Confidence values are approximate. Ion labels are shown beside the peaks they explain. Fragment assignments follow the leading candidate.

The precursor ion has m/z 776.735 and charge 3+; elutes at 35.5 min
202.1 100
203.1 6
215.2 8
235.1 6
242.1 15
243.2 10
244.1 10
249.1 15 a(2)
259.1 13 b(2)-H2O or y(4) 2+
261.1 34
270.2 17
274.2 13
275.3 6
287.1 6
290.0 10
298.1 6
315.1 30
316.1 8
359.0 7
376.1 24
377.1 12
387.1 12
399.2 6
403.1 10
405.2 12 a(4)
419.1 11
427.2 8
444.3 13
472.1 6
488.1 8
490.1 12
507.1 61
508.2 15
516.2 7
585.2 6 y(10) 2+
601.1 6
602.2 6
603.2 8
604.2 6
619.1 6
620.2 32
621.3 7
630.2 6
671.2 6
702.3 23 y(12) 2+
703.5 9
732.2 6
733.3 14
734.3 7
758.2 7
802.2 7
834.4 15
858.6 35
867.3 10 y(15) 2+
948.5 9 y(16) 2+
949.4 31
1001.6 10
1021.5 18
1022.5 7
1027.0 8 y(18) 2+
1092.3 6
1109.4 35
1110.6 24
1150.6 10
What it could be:
1. EFGVYSELHPHTLTAEEIKK [weak, 60%]

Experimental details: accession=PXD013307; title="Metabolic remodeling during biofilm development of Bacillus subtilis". The sample under study is from Bacillus subtilis subsp. subtilis NCIB 3610 = ATCC 6051 = DSM 10. The sample: strain: NCIB 3610; material: pellicle biofilm cells; time: 32 h. Cleavage enzyme: trypsin. Acquired with HCD fragmentation. Fragment masses are of low resolution, good to about 0.5 m/z.